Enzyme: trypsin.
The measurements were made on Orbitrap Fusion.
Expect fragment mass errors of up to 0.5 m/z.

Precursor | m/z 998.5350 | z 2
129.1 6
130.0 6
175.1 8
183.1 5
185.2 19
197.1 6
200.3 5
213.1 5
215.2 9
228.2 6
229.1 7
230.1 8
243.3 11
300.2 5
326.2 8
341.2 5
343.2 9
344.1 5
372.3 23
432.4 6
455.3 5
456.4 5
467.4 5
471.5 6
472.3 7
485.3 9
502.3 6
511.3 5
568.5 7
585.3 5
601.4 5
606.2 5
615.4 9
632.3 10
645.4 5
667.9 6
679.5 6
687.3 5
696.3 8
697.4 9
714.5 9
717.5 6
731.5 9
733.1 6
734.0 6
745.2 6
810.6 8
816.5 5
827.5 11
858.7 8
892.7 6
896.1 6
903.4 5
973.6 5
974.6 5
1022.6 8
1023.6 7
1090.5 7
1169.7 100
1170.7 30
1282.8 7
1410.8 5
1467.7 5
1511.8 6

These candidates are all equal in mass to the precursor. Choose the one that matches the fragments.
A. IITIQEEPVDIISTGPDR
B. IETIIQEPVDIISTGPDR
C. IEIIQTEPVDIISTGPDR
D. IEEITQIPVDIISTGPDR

Answer: D (IEEITQIPVDIISTGPDR). Matched b and y ions: 10 for A, 11 for B, 10 for C and 16 for D.

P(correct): 0.99
Explained peaks: 175.1 = y(1) | 632.3 = y(6) | 858.7 = y(8) | 973.6 = y(9) | 1169.7 = y(11) | 585.3 = y(11)²⁺ | 1282.8 = y(12) | 1410.8 = y(13) | 1511.8 = y(14) | 243.3 = b(2) | 372.3 = b(3) | 485.3 = b(4) | 714.5 = b(6) | 827.5 = b(7) | 615.4 = y(6)-NH3 | 467.4 = b(4)-H2O | 568.5 = b(5)-H2O | 696.3 = b(6)-H2O | 697.4 = b(6)-NH3 | 810.6 = b(7)-NH3 | 215.2 = a(2) | 1170.7 = y(11) iso1